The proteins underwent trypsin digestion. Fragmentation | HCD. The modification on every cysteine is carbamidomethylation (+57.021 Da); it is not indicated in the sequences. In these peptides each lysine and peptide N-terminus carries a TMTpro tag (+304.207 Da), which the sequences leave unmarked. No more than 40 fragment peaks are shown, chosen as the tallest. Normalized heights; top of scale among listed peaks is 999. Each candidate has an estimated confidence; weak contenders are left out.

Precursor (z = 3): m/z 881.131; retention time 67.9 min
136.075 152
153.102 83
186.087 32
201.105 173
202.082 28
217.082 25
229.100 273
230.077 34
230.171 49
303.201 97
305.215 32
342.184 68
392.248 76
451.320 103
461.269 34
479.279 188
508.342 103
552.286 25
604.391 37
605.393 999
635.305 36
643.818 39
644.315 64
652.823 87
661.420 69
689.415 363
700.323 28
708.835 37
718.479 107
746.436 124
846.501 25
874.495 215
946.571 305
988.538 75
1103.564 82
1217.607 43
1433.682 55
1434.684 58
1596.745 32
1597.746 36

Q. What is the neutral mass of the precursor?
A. The neutral mass is 2640.371 Da, from (m/z − 1.00728) × 3.

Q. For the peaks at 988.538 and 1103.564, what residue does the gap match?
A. Difference 115.026, in line with aspartate (D) (residue mass 115.027).

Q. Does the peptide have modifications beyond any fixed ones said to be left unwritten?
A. Negative.

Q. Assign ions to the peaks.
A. imm(Y) at 136.08, internal GQ at 186.09, internal PM-CO at 201.11, internal NS at 202.08, internal SE at 217.08, internal PM at 229.10, internal ND at 230.08, y3++ at 303.20, cleaved tag at 305.22, internal PML at 342.18, b1 at 392.25, y1 at 451.32, b2-H2O at 461.27, b2 at 479.28, y2 at 508.34, y3 at 605.39, a4 at 661.42, b4 at 689.42, y4 at 718.48, b5 at 746.44, a6 at 846.50, b6 at 874.50, y6 at 946.57, b7 at 988.54, b8 at 1103.56, b9 at 1217.61, b11 at 1433.68, b11 M+1 at 1434.68, b12 at 1596.75, b12 M+1 at 1597.75

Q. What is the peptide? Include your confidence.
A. SSPLGQNDNSEYVPMLPGK [almost certain]

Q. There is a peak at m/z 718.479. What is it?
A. For m/z 718.479, the assignment is y4: the last 4 residues (LPGK), charge 1+.

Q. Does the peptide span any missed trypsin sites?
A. No site was missed.